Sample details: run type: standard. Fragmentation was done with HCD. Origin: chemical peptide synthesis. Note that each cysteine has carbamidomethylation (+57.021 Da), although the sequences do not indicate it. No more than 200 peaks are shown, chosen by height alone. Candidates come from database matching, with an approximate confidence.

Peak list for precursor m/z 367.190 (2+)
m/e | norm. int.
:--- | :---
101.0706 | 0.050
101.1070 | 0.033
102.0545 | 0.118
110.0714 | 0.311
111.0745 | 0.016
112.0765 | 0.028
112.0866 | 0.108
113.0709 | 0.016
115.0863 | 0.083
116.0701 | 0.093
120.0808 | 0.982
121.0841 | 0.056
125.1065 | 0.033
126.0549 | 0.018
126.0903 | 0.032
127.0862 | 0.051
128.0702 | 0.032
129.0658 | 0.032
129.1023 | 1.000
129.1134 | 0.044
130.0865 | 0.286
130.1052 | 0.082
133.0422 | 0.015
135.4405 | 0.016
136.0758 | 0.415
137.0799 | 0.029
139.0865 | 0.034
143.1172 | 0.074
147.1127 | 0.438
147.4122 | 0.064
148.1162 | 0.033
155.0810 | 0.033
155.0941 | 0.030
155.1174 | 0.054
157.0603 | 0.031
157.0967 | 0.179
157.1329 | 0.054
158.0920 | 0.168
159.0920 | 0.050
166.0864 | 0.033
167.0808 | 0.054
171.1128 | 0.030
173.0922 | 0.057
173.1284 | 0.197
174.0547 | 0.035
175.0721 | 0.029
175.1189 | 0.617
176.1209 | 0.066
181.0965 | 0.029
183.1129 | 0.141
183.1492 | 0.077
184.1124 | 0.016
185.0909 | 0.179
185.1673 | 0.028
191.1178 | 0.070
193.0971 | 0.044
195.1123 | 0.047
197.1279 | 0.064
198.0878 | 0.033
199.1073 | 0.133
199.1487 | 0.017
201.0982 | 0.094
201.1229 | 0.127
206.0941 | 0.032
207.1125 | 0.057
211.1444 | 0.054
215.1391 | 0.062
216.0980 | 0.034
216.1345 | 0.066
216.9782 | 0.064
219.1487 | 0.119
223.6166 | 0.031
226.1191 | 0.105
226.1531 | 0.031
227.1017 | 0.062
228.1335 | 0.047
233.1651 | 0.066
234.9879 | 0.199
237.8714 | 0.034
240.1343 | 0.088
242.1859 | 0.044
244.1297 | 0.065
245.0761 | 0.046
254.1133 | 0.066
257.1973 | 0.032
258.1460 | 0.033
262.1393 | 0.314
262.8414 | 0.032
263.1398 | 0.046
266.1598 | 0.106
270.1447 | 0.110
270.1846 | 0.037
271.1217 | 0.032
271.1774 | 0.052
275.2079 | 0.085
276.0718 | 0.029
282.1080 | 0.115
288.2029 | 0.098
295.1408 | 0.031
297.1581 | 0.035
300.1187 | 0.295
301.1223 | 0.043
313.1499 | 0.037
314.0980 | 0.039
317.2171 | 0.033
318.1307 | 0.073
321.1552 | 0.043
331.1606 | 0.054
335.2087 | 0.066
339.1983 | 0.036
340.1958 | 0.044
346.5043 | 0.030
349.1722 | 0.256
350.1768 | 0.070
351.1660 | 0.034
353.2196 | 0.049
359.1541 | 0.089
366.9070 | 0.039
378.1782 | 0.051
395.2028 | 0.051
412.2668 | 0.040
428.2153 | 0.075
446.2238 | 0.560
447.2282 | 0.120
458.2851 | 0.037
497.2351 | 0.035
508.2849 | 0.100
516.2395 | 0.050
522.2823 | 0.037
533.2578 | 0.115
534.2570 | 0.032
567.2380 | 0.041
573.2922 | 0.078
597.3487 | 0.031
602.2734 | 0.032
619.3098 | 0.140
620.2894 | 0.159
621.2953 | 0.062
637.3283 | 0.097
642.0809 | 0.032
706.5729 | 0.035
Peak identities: 147.1127 [y1 +K], 262.1393 [y2 +D], 349.1722 [y3 +S], 446.2238 [y4 +P], 223.6166 [y4++], 533.2578 [y5 +S], 620.2894 [y6 +S], 201.1229 [b2 +IS], 129.1023 [y1-H2O], 130.0865 [y1-NH3], 244.1297 [y2-H2O], 331.1606 [y3-H2O], 428.2153 [y4-H2O], 602.2734 [y6-H2O], 183.1129 [b2-H2O], 270.1447 [b3-H2O], 173.1284 [a2], 282.1080 [internal-PSD-H2O], 300.1187 [internal-PSD], 359.1541 [internal-SSPS], 101.1070 [immonium K], 130.1052 [y1-H2O M+1], 148.1162 [y1 M+1], 263.1398 [y2 M+1], 301.1223 [internal-PSD M+1], 350.1768 [y3 M+1], 447.2282 [y4 M+1], 534.2570 [y5 M+1], 621.2953 [y6 M+1]
Suggested sequence: ISSPSDK
Match probability: 99%
Modified residues: none; Formula: C30H52N8O13; Calculated mass: 732.3654 Da; Residues the ladder does not order: none